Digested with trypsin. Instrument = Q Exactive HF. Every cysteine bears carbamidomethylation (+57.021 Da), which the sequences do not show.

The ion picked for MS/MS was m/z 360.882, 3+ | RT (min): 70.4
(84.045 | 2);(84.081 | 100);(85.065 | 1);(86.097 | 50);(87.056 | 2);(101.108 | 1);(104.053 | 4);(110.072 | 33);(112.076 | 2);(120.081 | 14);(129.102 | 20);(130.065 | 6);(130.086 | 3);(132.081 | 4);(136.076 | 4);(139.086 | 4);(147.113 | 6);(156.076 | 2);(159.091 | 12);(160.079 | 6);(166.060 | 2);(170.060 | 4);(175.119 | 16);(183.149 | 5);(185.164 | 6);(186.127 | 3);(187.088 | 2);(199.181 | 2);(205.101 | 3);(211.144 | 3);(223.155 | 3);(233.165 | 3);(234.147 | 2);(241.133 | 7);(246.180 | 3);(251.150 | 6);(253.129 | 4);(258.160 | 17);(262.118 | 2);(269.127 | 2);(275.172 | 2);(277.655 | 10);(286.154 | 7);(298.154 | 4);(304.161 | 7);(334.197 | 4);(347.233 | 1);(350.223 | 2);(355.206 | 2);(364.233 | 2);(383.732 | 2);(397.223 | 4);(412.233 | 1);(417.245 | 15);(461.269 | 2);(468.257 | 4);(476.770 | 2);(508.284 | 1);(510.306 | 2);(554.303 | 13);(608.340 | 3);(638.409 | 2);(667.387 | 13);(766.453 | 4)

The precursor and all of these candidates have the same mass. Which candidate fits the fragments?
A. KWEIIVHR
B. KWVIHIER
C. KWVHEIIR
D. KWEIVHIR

Answer B: KWVIHIER.

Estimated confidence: 0.99
Peak labels:
- 84.045: immonium E-H2O
- 84.081: immonium K-NH3
- 86.097: immonium L/I
- 101.108: a1
- 110.072: immonium H
- 159.091: immonium W
- 175.119: y1
- 223.155: internal IH-CO
- 251.150: internal IH
- 258.160: internal WV-CO
- 277.655: y4++
- 286.154: internal WV
- 298.154: b2-NH3
- 304.161: y2
- 334.197: y5++
- 355.206: precursor-NH3+++
- 364.233: internal IHI
- 383.732: y6++
- 397.223: b3-NH3
- 417.245: y3
- 468.257: y7-NH3++
- 476.770: y7++
- 510.306: b4-NH3
- 554.303: y4
- 667.387: y5
- 766.453: y6